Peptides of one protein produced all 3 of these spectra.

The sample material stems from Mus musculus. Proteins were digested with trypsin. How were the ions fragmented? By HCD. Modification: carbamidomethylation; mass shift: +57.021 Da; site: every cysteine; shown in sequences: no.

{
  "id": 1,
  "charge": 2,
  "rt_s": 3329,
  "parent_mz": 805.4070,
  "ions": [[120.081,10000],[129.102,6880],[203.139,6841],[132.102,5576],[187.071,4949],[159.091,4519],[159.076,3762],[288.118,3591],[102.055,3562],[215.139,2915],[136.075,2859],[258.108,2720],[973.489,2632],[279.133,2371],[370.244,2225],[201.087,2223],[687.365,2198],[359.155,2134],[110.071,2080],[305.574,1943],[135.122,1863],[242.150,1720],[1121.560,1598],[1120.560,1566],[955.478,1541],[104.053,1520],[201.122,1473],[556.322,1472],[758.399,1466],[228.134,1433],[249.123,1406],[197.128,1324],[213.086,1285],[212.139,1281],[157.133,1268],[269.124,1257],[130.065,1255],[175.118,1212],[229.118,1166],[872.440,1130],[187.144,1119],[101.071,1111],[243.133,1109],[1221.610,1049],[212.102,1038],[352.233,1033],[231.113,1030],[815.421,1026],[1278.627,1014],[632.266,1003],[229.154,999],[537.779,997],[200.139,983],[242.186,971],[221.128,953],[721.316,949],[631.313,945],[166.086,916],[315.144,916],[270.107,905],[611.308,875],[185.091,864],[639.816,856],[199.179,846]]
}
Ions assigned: imm(Q) = 101.071 | imm(E) = 102.055 | imm(M) = 104.053 | imm(F) = 120.081 | y1 = 132.102 | imm(W) = 159.091 | y2 = 203.139 | b2 = 242.186 | GEA internal = 258.108 | TGE-H2O internal = 270.107 | TGE internal = 288.118 | b3-H2O = 352.233 | TGEA internal = 359.155 | b3 = 370.244 | b4 = 556.322 | b11 2+ = 611.308 | b12 2+ = 639.816 | b5 = 687.365 | b6 = 758.399 | b7 = 815.421 | b8 = 872.440 | b9-H2O = 955.478 | b9 = 973.489 | b10 = 1120.560 | b10 isotope = 1121.560 | b11 = 1221.610 | b12 = 1278.627
Proposed peptide: KLQWMAGGTFTGEAL (0.99)

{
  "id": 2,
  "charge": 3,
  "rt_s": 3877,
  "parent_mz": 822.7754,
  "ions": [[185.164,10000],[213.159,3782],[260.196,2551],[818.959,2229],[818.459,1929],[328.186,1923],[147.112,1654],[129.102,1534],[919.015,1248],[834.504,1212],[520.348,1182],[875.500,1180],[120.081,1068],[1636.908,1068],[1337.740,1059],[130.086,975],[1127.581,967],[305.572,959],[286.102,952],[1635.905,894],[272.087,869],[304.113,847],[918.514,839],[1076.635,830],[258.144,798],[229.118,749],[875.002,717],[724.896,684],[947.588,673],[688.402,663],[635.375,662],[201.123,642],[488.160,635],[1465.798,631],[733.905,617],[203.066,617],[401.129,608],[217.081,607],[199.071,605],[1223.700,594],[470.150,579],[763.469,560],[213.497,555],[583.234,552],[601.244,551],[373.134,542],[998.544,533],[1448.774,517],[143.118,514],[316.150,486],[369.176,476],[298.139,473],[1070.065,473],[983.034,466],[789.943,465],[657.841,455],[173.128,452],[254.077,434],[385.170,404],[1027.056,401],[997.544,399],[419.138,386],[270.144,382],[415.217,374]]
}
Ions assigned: imm(F) = 120.081 | y1-H2O = 129.102 | y1-NH3 = 130.086 | y1 = 147.112 | SI-CO internal = 173.128 | a2 = 185.164 | SE-H2O internal = 199.071 | SI internal = 201.123 | DS internal = 203.066 | b2 = 213.159 | SE internal = 217.081 | LD internal = 229.118 | SIG internal = 258.144 | y2 = 260.196 | SSE-H2O internal = 286.102 | LDS-H2O internal = 298.139 | SSE internal = 304.113 | LDS internal = 316.150 | b3 = 328.186 | b4 = 415.217 | DSSE internal = 419.138 | y4 = 520.348 | y5 = 635.375 | y12-NH3 2+ = 724.896 | y6 = 763.469 | y13 2+ = 789.943 | y14 2+ = 818.459 | y14 2+ isotope = 818.959 | y7 = 834.504 | y15 2+ = 875.002 | y15 2+ isotope = 875.500 | y16 2+ = 918.514 | y16 2+ isotope = 919.015 | y8 = 947.588 | y17 2+ = 983.034 | y19 2+ = 1070.065 | y9 = 1076.635 | y20 2+ = 1127.581 | y10 = 1223.700 | y11 = 1337.740 | y12-NH3 = 1448.774 | y12 = 1465.798 | y14 = 1635.905 | y14 isotope = 1636.908
Proposed peptide: VLDSSESIGLQNFEIAKDFIIK (0.99)

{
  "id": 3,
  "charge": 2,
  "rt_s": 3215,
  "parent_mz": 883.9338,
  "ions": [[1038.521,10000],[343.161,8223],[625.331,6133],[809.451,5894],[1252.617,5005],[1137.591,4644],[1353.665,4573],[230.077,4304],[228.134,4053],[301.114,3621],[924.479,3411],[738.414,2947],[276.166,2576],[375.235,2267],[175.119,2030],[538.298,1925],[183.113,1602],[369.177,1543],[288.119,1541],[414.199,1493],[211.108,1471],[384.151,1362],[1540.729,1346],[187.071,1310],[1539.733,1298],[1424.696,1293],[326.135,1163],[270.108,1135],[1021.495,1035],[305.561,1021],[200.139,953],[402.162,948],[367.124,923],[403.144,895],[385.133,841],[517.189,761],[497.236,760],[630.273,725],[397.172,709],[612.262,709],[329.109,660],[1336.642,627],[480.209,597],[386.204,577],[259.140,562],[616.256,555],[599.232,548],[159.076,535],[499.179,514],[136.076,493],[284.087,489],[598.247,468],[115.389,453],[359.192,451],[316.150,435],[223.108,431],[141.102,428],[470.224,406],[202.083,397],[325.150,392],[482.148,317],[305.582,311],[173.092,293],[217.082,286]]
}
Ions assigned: imm(Y) = 136.076 | DA-CO internal = 159.076 | AT internal = 173.092 | y1 = 175.119 | DA internal = 187.071 | a2 = 200.139 | ND-CO internal = 202.083 | b2-NH3 = 211.108 | TD internal = 217.082 | b2 = 228.134 | ND internal = 230.077 | y2-NH3 = 259.140 | DAT-H2O internal = 270.108 | y2 = 276.166 | DAT internal = 288.119 | NDA internal = 301.114 | TDV internal = 316.150 | b3-H2O = 325.150 | b3-NH3 = 326.135 | b3 = 343.161 | y3 = 375.235 | a4 = 386.204 | b4-NH3 = 397.172 | NDAT internal = 402.162 | DATD internal = 403.144 | b4 = 414.199 | b5-H2O = 497.236 | y4 = 538.298 | b6-H2O = 612.262 | y5 = 625.331 | b6 = 630.273 | y6 = 738.414 | y7 = 809.451 | y8 = 924.479 | y9-NH3 = 1021.495 | y9 = 1038.521 | y10 = 1137.591 | y11 = 1252.617 | y12-NH3 = 1336.642 | y12 = 1353.665 | y13 = 1424.696 | y14 = 1539.733 | y14 isotope = 1540.729
Proposed peptide: INDATDVNDALSYVTR (0.99)

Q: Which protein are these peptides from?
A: Collagen alpha-1(VI) chain (Col6a1, Q04857).

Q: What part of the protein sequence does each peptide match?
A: VLDSSESIGLQNFEIAKDFIIK (618-639), KLQWMAGGTFTGEAL (692-706), INDATDVNDALSYVTR (907-922).

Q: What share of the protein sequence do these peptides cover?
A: The coverage comes to 53 of 1025 residues, or 5%.